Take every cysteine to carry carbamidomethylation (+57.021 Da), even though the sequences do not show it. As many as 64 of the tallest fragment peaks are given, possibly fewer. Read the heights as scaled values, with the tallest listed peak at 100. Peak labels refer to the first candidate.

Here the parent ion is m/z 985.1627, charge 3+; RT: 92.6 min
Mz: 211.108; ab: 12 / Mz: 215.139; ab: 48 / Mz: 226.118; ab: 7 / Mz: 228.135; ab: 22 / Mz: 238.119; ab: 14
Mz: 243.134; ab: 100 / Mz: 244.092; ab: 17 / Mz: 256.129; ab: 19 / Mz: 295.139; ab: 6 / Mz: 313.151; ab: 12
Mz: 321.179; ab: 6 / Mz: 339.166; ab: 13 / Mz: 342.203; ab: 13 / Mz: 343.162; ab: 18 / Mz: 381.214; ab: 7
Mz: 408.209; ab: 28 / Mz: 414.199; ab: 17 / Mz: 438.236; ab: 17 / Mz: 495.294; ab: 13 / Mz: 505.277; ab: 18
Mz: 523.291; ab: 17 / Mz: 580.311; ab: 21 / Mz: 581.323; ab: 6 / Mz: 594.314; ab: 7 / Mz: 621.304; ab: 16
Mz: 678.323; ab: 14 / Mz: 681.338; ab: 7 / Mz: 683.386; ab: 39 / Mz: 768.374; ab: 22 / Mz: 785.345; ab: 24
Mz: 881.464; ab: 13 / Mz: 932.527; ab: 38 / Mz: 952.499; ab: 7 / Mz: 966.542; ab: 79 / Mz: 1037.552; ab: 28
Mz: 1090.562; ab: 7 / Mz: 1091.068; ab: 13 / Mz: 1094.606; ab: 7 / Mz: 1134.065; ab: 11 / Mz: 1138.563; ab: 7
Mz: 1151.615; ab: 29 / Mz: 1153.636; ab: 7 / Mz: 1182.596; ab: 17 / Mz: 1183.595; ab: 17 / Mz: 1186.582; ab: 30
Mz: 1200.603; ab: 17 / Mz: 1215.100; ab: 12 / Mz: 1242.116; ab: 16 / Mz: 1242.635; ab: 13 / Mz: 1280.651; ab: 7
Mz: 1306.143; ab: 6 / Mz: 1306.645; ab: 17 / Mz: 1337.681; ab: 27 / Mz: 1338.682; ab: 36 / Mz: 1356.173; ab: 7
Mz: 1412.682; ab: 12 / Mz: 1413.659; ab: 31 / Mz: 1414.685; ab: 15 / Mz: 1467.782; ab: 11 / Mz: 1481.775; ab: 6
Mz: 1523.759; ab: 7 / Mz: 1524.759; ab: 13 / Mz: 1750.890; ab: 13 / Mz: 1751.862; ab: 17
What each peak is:
ion	m/z
a2	215.139
internal-PSA-H2O	238.119
b2	243.134
internal-PSA	256.129
y3	321.179
b3	342.203
internal-VQD	343.162
y4	408.209
y6	594.314
y7	681.338
y8	768.374
y9	881.464
y10	952.499
y23^2+	1090.562
y23^2+ 13C	1091.068
y24^2+	1134.065
b25-NH3^2+	1215.100
y26^2+	1242.116
y27^2+	1306.143
y27^2+ 13C	1306.645
y16	1523.759
y16 13C	1524.759
ID: IEVQDTSGGTTALRPSASTQALSSSVSSSK isolated at M+1 [likely, 65%] / IEVQ(deam)DTSGGTTALRPSASTQALSSSVSSSK [unlikely, 25%]
The extra dalton could be deamidation or an isotope peak.
Protein match: DNA damage-binding protein 1 (DDB1, Q16531); Protein positions: 740-769

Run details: Species sampled: Homo sapiens. Experimental condition: material: colon mucosa biopsy; clinical group: rheumatoid arthritis, gastrointestinal healthy; method: label-free LC-MS/MS, Q Exactive Plus, positive DDA. Digestion protease: trypsin. Fragmentation mode: HCD.